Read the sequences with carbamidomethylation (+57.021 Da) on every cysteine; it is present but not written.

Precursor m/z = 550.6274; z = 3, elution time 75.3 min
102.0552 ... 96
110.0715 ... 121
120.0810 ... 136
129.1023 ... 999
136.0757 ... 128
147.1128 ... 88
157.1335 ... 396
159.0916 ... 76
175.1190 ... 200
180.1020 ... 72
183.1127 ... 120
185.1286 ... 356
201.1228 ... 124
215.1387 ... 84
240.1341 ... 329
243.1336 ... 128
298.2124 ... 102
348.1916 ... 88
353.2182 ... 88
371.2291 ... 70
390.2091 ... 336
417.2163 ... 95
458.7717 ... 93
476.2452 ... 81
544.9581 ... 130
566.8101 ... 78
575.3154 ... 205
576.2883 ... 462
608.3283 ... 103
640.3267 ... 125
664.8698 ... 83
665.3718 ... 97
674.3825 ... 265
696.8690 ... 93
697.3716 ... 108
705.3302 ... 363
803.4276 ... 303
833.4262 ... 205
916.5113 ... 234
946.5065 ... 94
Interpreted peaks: {"175.1190": "y(1)", "390.2091": "y(4)", "576.2883": "y(5)", "705.3302": "y(6)", "833.4262": "y(7)", "417.2163": "y(7)++", "946.5065": "y(8)", "566.8101": "y(10)++", "640.3267": "y(11)++", "696.8690": "y(12)++", "371.2291": "b(3)", "608.3283": "y(11)-CH4SO++", "664.8698": "y(12)-CH4SO++", "240.1341": "b(2)-H2O", "353.2182": "b(3)-H2O", "102.0552": "a(1)", "159.0916": "immonium W", "665.3718": "y(12)-CH4SO++ 13C", "697.3716": "y(12)++ 13C"}
ID: EKIM(ox)SVIKEWGTGR
P(correct): 99%
Lower-ranked matches: none
Elemental formula: C72H120N20O22S
Calculated monoisotopic mass: 1648.8607 Da
Precursor error: -0.2 ppm
Matched intensity: 42%
Cleavages seen: 9 of 13
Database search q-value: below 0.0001
Observed mass: 1648.860 Da
Order not fixed by the main ion series: E1-K2, S5-V6, G11-G13

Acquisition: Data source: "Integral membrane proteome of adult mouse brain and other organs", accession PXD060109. The sample comes from Mus musculus. Recorded for this sample: genotype: wild type; material: skeletal muscle; extract: integral membrane fraction (carbonate-extracted); time: adult. Digestion was done with trypsin.